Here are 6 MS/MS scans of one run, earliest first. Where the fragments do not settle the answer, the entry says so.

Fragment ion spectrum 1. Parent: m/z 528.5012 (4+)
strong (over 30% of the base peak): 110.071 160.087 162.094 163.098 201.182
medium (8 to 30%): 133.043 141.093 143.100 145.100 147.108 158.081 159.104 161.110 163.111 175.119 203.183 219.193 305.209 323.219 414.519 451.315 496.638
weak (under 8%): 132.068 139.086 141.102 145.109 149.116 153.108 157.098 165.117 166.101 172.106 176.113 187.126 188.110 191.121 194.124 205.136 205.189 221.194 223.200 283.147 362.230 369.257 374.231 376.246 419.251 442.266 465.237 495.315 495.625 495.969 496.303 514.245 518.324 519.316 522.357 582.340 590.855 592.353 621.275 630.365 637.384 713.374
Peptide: [+304.2054]-C[+57.0215]VC[+57.0215]HGHADAC[+57.0215]DAK[+304.2054] isolated at M+2
How sure: 35%
Lower-ranked matches: anything else (prob. 65%)
Assignments:
  110.07 H immonium
  133.04 C(cam) immonium
  305.21 intact tag
  414.52 b8(3+)
  451.32 y1
  465.24 b1
  522.36 y2
  621.28 b8(2+)
  637.38 y3

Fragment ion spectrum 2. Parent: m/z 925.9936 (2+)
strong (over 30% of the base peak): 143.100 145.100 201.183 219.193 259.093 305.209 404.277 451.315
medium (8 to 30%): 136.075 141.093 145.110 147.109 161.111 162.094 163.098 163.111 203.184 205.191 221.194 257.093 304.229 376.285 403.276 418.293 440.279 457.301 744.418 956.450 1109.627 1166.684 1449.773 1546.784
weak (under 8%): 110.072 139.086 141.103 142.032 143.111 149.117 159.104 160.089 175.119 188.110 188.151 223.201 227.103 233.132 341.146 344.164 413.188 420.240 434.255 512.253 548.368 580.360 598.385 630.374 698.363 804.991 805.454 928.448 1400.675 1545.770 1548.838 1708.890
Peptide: none found

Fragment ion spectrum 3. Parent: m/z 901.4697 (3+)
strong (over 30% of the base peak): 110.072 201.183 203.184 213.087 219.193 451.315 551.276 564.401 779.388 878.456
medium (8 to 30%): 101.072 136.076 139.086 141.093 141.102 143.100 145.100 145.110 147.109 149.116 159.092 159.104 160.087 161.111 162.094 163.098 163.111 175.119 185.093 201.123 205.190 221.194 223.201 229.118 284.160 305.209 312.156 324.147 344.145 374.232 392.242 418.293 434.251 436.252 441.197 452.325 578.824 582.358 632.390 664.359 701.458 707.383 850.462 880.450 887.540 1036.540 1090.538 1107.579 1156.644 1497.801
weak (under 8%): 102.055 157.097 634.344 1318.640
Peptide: [+304.2054]-MDIDVPDVEVQGPDWHLK[+304.2054] isolated at M+1
How sure: 70%
Lower-ranked matches: [+304.2054]-MDIDVPDVEVQ[+0.9840]GPDWHLK[+304.2054] (prob. 30%)
Assignments, taking the likeliest candidate:
  101.07 Q immonium
  102.06 E immonium
  110.07 H immonium
  159.09 W immonium
  305.21 intact tag
  312.16 int. DVP
  344.15 int. DID
  436.25 b1
  441.20 int. PDVE
  451.32 y1
  551.28 b2
  564.40 y2
  578.82 y7(2+)
  634.34 y8-NH3(2+)
  664.36 b3
  701.46 y3
  779.39 b4
  850.46 a5
  878.46 b5
  887.54 y4
  1090.54 b7
  1156.64 y7
  1318.64 b9

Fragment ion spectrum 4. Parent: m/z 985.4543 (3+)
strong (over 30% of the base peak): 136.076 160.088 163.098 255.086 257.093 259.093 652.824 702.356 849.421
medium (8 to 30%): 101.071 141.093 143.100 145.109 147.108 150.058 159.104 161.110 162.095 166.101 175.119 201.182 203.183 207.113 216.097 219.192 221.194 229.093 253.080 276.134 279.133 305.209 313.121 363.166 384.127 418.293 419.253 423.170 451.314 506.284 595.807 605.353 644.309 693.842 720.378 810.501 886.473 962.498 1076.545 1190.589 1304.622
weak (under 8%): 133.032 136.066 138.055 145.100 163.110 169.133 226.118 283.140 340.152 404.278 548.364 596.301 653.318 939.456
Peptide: [+304.2054]-NSVDELNNNVEAVSQTSSSSFQYM
How sure: 90%
Assignments:
  101.07 Q immonium
  136.08 Y immonium
  150.06 y1
  305.21 intact tag
  313.12 y2
  363.17 int. SFQ
  419.25 b1
  423.17 y3-H2O
  506.28 b2
  605.35 b3
  720.38 b4
  849.42 b5
  962.50 b6
  1076.55 b7
  1190.59 b8
  1304.62 b9

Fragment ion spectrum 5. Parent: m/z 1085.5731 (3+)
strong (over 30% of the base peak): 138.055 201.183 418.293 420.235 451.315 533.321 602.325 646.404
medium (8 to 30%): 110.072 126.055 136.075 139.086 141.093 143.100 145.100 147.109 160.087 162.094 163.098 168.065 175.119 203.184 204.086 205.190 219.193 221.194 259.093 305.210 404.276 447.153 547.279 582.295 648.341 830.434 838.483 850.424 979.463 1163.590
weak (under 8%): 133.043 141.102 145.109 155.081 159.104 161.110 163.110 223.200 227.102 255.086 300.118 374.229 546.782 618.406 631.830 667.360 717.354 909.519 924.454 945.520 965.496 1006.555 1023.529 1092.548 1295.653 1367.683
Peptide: [+304.2054]-DLLPSDM[+15.9949]AVALLEAQAGTGHIIDPATSAR isolated at M+1
How sure: 90%
Assignments:
  110.07 H immonium
  175.12 y1
  300.12 int. PSD
  305.21 intact tag
  420.24 b1
  447.15 int. PSDM[+15.9949]
  533.32 b2
  602.33 y6
  618.41 a3
  646.40 b3
  648.34 y13(2+)
  717.35 y7
  830.43 y8
  945.52 b6
  1092.55 b7
  1163.59 b8
  1295.65 y13

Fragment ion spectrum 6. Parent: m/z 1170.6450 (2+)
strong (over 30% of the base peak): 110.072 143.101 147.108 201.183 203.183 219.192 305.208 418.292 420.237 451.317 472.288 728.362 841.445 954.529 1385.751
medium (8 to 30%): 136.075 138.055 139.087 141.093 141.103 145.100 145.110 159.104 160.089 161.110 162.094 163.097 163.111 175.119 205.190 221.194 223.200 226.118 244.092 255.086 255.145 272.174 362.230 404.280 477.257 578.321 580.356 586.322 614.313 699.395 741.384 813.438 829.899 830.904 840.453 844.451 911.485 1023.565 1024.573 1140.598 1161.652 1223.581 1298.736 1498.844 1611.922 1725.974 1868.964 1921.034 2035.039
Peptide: [+304.2054]-DGHNLISLLEVLSGDSLPR isolated at M+1
How sure: 99%
Assignments:
  110.07 H immonium
  175.12 y1
  255.15 y2-NH3
  272.17 y2
  420.24 b1
  472.29 y4
  477.26 b2
  586.32 a3
  614.31 b3
  728.36 b4
  841.45 b5
  844.45 y8
  954.53 b6
  1023.57 b7-H2O
  1024.57 b7-H2O isotope
  1298.74 y12
  1385.75 y13
  1498.84 y14
  1611.92 y15
  1725.97 y16

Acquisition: Species of origin: Homo sapiens. The study looks for proteins that differ in uterosacral ligament connective tissue between women with pelvic organ prolapse and control women. Tissue from four prolapse patients and four controls was labelled with iTRAQ, and the labelled samples were pooled and analysed together; candidates were checked by western blot. Experimental condition: material: uterosacral ligament connective tissue. The digestion used trypsin. Instrument = Q Exactive.